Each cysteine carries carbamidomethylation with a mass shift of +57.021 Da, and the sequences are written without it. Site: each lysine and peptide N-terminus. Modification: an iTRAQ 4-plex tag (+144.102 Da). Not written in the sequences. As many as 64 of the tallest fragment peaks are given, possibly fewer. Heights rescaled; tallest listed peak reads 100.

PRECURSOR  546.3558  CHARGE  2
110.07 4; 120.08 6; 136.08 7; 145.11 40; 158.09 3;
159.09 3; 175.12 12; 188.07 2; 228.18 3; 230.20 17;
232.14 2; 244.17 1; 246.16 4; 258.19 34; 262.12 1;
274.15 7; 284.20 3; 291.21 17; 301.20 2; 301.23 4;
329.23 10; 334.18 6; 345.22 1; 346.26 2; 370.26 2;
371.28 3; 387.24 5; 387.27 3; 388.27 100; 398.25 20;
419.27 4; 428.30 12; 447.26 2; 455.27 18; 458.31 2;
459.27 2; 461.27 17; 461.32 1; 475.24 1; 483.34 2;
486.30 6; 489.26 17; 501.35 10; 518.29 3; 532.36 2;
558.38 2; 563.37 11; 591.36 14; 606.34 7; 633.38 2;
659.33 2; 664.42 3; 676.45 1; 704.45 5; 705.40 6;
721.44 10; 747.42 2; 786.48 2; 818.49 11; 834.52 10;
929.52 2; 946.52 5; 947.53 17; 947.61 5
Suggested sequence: LLGYLPK 50%; else LLGYIPK 50%
Measured neutral mass: 1090.697 Da
Interpreted peaks (best match): 136.08 [imm(Y)], 145.11 [tag ion], 230.20 [a1], 258.19 [b1], 291.21 [y1], 334.18 [internal LGY], 370.26 [y2-H2O], 371.28 [b2], 388.27 [y2], 428.30 [b3], 447.26 [internal LGYL], 483.34 [y3-H2O], 501.35 [y3], 563.37 [a4], 591.36 [b4], 664.42 [y4], 676.45 [a5], 704.45 [b5], 721.44 [y5], 834.52 [y6]

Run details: Organism of origin: Mus musculus. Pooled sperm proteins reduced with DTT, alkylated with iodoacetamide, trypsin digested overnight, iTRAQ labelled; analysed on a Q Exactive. The sample: material: sperm; itraq mix: Cmtm4 knockout and wild type. The proteins had been digested by trypsin. Data acquired on Q Exactive.